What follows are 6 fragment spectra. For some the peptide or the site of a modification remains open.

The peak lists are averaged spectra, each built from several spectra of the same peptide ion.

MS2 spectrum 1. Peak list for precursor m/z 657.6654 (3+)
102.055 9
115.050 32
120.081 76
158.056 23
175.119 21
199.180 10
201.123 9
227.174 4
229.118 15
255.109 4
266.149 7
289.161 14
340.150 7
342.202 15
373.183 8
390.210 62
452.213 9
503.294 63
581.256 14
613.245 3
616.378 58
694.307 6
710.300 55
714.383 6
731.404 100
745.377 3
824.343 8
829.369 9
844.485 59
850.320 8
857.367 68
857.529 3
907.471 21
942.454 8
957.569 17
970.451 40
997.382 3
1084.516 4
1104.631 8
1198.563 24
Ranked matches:
- (carb)-NPPAGEEEFLLDLLTNR (very high, 99%)
Matched intensity: 71%
Fragment matches:
immonium E 102.055
immonium F 120.081
b1 158.056
y1 175.119
int(LL-28) 199.180
int(LD-28) 201.123
int(LL) 227.174
int(LD) 229.118
b2 255.109
int(PPA) 266.149
y2 289.161
int(LLD) 342.202
y3-17 373.183
y3 390.210
int(PPAGE) 452.213
y4 503.294
int(PPAGEE) 581.256
int(PAGEEE) 613.245
y5 616.378
y6-17 714.383
y6 731.404
y7 844.485
b8-17 850.320
y16^2 907.471
y8 957.569
b9-17 997.382
y9 1104.631

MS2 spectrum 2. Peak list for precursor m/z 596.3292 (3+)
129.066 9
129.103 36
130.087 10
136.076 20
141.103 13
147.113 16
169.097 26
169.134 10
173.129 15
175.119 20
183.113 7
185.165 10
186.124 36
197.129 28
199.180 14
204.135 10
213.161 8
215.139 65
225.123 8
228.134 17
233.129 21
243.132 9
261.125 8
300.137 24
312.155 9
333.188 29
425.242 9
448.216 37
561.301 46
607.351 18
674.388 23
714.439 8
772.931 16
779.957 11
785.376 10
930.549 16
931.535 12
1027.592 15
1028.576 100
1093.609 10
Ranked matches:
- EISLMK(cm)PGSLLINASR (high, 90%)
Matched intensity: 27%
Fragment matches:
y1 175.119
a2 215.139
b2-18 225.123
b2 243.132
b3-18 312.155
y3 333.188
b4-18 425.242
y11^2 607.351
y14^2 772.931
y9 930.549
y10 1027.592

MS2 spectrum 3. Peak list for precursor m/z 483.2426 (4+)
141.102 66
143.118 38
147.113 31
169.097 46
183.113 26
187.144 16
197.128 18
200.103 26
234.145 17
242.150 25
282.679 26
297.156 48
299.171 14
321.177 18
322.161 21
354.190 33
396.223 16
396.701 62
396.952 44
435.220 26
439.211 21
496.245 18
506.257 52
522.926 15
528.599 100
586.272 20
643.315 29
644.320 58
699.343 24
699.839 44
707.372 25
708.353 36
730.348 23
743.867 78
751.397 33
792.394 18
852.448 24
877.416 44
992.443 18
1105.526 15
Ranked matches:
- (cam)-AGLPAQVMIDFSHANSSK (moderate, 80%)
- AGLPAQVM(cam)IDFSHANSSK (very low, 20%)
The site of the modification is ambiguous.
Fragment matches (first sequence):
y1 147.113
y2 234.145
int(PAQ) 297.156
b3 299.171
y3 321.177
y6^2 322.161
b4 396.223
y4 435.220
y8^2 439.211
y5 506.257
y6 643.315
y7 730.348
y8 877.416
y9 992.443
y10 1105.526

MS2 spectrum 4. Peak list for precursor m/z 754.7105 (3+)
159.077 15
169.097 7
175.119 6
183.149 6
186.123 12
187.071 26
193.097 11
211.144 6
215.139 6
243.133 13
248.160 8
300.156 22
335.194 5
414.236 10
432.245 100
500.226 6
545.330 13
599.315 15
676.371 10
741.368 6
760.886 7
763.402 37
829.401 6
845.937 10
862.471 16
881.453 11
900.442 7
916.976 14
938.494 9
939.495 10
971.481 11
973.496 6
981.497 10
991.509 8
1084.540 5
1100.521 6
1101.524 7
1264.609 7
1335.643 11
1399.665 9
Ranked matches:
- DALEAAGLK(cm)ADSAEVSMIPSTK (very high, 99%)
Matched intensity: 66%
Fragment matches:
a2 159.077
int(IP-28) 183.149
b2 187.071
int(IP) 211.144
int(LE-28) 215.139
int(LE) 243.133
y2 248.160
b3 300.156
y3 335.194
y4-18 414.236
y4 432.245
y5 545.330
y6 676.371
y7 763.402
y8 862.471
y9-18 973.496
b10-17 981.497
y9 991.509
y12 1264.609
y13 1335.643

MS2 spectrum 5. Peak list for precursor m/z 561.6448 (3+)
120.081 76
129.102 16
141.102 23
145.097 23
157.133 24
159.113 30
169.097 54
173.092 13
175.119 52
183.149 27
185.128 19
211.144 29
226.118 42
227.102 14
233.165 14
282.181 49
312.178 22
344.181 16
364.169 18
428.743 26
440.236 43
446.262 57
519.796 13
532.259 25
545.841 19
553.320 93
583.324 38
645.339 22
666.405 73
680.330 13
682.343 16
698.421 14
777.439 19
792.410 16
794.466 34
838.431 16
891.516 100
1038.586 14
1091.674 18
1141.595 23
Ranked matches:
- LPALFCFPQILQHR (very high, 99%)
Matched intensity: 77%
Fragment matches:
immonium F 120.081
int(PA-28) 141.102
int(AL-28) 157.133
int(PA) 169.097
y1 175.119
a2 183.149
int(AL) 185.128
b2 211.144
int(PQ) 226.118
b3 282.181
y2 312.178
int(LFC) 364.169
y3 440.236
y7^2 446.262
y8^2 519.796
int(PALFC) 532.259
y4 553.320
b6 645.339
y5 666.405
y6-17 777.439
b7 792.410
y6 794.466
y7 891.516
y8 1038.586
y9 1141.595

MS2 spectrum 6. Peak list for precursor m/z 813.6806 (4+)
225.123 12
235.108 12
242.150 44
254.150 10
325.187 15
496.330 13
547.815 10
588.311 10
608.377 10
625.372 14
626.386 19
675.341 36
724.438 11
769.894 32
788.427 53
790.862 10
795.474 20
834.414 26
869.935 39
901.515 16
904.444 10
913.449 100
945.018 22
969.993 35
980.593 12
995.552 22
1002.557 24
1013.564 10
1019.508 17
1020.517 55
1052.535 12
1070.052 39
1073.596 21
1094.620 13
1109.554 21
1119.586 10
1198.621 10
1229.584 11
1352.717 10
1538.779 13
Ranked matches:
- LQTLGLTQGTVVTISAEGEDEQK(cm)AVEHLVK (low, 60%)
- other (low, 40%)
Fragment matches:
b2-17 225.123
b2 242.150
b3-18 325.187
y4 496.330
b6-18 608.377
y5 625.372
b6 626.386
y6 724.438
y7 795.474
b10-18 995.552
b10 1013.564
b11-18 1094.620

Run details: The specimen is from Escherichia coli. Fragmentation | HCD.